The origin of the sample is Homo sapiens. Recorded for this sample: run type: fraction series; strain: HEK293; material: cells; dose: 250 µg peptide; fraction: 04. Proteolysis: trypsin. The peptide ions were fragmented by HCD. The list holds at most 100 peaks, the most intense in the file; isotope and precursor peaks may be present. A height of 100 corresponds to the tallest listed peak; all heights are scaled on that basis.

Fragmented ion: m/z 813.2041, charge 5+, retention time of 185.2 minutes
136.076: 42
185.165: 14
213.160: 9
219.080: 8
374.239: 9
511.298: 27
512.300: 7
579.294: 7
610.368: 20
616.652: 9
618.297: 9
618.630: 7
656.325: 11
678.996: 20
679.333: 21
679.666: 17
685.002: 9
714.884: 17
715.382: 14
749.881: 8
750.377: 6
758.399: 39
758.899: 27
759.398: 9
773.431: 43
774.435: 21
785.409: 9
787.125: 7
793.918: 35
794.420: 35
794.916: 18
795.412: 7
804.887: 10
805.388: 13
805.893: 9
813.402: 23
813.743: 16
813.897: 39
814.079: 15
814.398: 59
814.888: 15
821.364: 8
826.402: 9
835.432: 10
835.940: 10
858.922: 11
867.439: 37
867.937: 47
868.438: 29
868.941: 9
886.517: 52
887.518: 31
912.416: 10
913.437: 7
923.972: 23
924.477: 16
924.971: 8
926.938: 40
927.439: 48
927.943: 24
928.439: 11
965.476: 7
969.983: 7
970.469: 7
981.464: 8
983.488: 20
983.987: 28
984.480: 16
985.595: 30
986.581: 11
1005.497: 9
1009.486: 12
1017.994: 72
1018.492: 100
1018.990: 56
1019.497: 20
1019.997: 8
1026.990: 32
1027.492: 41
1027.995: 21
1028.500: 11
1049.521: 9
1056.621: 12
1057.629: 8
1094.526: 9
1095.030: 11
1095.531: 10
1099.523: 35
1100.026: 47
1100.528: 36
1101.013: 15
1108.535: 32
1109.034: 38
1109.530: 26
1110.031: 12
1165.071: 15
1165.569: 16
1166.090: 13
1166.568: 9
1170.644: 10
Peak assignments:
374.239  y3 +NLK
511.298  y4 +H
610.368  y5 +V
773.431  y6 +Y
886.517  y7 +I
985.595  y8 +V
1056.621  y9 +A
1170.644  y10 +N
714.884  y13++ +GSN
758.399  y14++ +S
793.918  y15++ +A
867.439  y16++ +M[Oxidation]
923.972  y17++ +L
1005.497  y18++ +Y
213.160  b2 +LV
926.938  b16++
618.297  b16+++
983.488  b17++ +L
1026.990  b18++ +S
685.002  b18+++
1108.535  b19++ +Y
1165.071  b20++ +L
749.881  y14-NH3++
785.409  y15-NH3++
835.432  y16-CH4SO++
858.922  y16-NH3++
804.887  b14-H2O++
805.388  b14-NH3++
1017.994  b18-H2O++
1018.492  b18-NH3++
1099.523  b19-H2O++
185.165  a2
219.080  internal-M[Oxidation]A
136.076  imm Y
512.300  y4 13C
618.630  b16+++ 13C
715.382  y13++ 13C
750.377  y14-NH3++ 13C
758.899  y14++ 13C
759.398  y14++ 13C2
774.435  y6 13C
794.420  y15++ 13C
794.916  y15++ 13C2
795.412  y15++ 13C3
805.893  b14-NH3++ 13C
835.940  y16-CH4SO++ 13C
867.937  y16++ 13C
868.438  y16++ 13C2
868.941  y16++ 13C3
887.518  y7 13C
924.477  y17++ 13C
924.971  y17++ 13C2
927.439  b16++ 13C
927.943  b16++ 13C2
928.439  b16++ 13C3
983.987  b17++ 13C
984.480  b17++ 13C2
1018.990  b18-NH3++ 13C
1019.497  b18-NH3++ 13C2
1019.997  b18-NH3++ 13C3
1027.492  b18++ 13C
1027.995  b18++ 13C2
1028.500  b18++ 13C3
1057.629  y9 13C
1100.026  b19-H2O++ 13C
1100.528  b19-H2O++ 13C2
1109.034  b19++ 13C
1109.530  b19++ 13C2
1110.031  b19++ 13C3
1165.569  b20++ 13C
Candidates, best first:
* LVNTISWHHEHGSQPELSYLM[Oxidation]ASGSNNAVIYVHNLK [99%]
PTMs: oxidation on M21
Formula: C180H273N51O55S
Calculated monoisotopic mass: 4060.9854 Da
Error: -0.3 ppm
Matched intensity: 80%
Bond coverage: 17 of 35
Organism: Homo sapiens
Observed mass: 4060.984 Da
Order taken from the database: L1-V2, N3-E16, G24-N26, N34-K36